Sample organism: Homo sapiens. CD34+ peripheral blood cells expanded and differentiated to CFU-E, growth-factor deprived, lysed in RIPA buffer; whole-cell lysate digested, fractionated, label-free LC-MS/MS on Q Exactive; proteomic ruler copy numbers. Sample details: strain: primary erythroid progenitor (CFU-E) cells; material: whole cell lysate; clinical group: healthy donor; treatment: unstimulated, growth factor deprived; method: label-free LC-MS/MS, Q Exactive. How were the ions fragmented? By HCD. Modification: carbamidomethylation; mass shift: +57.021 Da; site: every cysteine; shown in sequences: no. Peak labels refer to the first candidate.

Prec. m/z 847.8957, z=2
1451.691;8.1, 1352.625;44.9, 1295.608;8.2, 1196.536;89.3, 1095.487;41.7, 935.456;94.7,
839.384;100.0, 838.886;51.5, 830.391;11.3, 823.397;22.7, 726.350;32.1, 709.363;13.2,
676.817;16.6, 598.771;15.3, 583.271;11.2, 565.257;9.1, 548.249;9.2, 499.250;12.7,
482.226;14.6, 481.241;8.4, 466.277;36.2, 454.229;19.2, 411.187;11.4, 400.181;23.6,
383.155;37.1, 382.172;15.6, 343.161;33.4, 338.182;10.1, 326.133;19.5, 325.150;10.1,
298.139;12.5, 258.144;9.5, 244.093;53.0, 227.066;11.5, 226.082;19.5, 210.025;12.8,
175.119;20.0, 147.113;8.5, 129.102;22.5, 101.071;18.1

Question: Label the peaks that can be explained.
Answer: y1 +R = 175.119, y2 +Y = 338.182, y3 +K = 466.277, y5 +QD = 709.363, y7 +PE = 935.456, y8 +C = 1095.487, y8++ = 548.249, y9 +T = 1196.536, y9++ = 598.771, y10 +V = 1295.608, y11 +G = 1352.625, y11++ = 676.817, y12 +V = 1451.691, y12++ = 726.350, b2 +QD = 244.093, b3 +V = 343.161, b4 +G = 400.181, b5 +V = 499.250, b2-H2O = 226.082, b2-NH3 = 227.066, b3-H2O = 325.150, b3-NH3 = 326.133, b4-H2O = 382.172, b4-NH3 = 383.155, b5-H2O = 481.241, b5-NH3 = 482.226, b6-NH3 = 583.271, a1 = 101.071, precursor-H2O++ = 838.886, precursor-NH3++ = 839.384, internal GVT = 258.144

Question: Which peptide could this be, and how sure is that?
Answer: QDVGVTCPEQDKYR
How sure: almost certain
Could also be: none found

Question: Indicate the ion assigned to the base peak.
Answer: The signal at m/z 839.384 corresponds to precursor-NH3++, namely the whole peptide after loss of ammonia.